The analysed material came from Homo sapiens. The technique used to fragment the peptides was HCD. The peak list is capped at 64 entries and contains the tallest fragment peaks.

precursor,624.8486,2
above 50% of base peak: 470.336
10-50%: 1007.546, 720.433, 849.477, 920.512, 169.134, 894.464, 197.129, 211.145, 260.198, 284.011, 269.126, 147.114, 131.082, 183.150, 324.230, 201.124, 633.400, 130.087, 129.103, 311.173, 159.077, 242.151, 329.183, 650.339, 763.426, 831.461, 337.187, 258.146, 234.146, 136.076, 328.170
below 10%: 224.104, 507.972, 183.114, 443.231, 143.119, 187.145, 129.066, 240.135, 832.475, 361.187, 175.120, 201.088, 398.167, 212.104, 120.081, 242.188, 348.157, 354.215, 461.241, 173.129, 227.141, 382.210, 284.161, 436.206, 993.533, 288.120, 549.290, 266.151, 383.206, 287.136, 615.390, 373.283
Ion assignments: 129.066 -> b2 | 129.103 -> y1-H2O | 130.087 -> y1-NH3 | 131.082 -> SA-CO internal | 136.076 -> imm Y | 147.114 -> y1 | 159.077 -> SA internal | 173.129 -> LS-CO internal | 183.114 -> LS-H2O internal | 183.150 -> PI-CO internal | 201.088 -> AE internal | 201.124 -> LS internal | 211.145 -> PI internal | 240.135 -> GLS-H2O internal | 242.151 -> b3 | 242.188 -> y2-H2O | 258.146 -> GLS internal | 260.198 -> y2 | 288.120 -> SAE internal | 311.173 -> b4-H2O | 324.230 -> PII internal | 329.183 -> b4 | 348.157 -> SYP internal | 373.283 -> y3 | 382.210 -> b5-H2O | 461.241 -> SYPI internal | 470.336 -> y4 | 633.400 -> y5 | 720.433 -> y6 | 831.461 -> y7-H2O | 849.477 -> y7 | 920.512 -> y8 | 1007.546 -> y9
ID: AGLSAESYPIIK (prob. 0.99)
Elemental formula: C57H93N13O18; Calculated monoisotopic mass: 1247.6762 Da; Error: +5.2 ppm; Backbone bonds with an ion: 10 of 11; Species: Homo sapiens; Precursor neutral mass: 1247.683 Da